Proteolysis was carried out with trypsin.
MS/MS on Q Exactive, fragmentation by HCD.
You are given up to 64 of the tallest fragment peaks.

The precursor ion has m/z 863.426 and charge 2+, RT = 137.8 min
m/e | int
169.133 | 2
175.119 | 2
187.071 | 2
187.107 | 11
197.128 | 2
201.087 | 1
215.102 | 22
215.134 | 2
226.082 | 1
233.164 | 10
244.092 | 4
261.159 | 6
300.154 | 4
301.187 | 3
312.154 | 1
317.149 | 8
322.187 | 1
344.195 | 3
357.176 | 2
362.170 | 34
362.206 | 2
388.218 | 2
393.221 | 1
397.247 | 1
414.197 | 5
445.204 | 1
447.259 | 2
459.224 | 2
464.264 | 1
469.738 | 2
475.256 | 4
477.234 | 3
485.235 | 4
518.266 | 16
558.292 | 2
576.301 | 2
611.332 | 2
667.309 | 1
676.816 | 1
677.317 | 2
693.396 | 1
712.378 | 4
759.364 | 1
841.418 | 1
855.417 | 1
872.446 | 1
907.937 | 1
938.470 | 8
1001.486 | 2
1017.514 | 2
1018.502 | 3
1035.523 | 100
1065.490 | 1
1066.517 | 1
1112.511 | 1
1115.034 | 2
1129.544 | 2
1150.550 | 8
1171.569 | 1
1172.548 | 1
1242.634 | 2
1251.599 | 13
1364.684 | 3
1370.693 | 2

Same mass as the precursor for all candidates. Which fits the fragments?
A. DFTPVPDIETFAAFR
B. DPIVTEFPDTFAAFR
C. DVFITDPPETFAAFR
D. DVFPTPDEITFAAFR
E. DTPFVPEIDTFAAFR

The answer is C, DVFITDPPETFAAFR.

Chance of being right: 0.99
Ions assigned:
y1	175.119
a2	187.107
b2	215.102
FI-CO internal	233.164
FI internal	261.159
y2	322.187
FIT-H2O internal	344.195
b3	362.170
FIT internal	362.206
y3	393.221
a4	447.259
y4	464.264
y8^2	469.738
b4	475.256
FITD internal	477.234
y9^2	518.266
b5-H2O	558.292
b5	576.301
y5	611.332
y6	712.378
y7	841.418
y8	938.470
y9-H2O	1017.514
y9-NH3	1018.502
y9	1035.523
y10	1150.550
y11	1251.599
y12	1364.684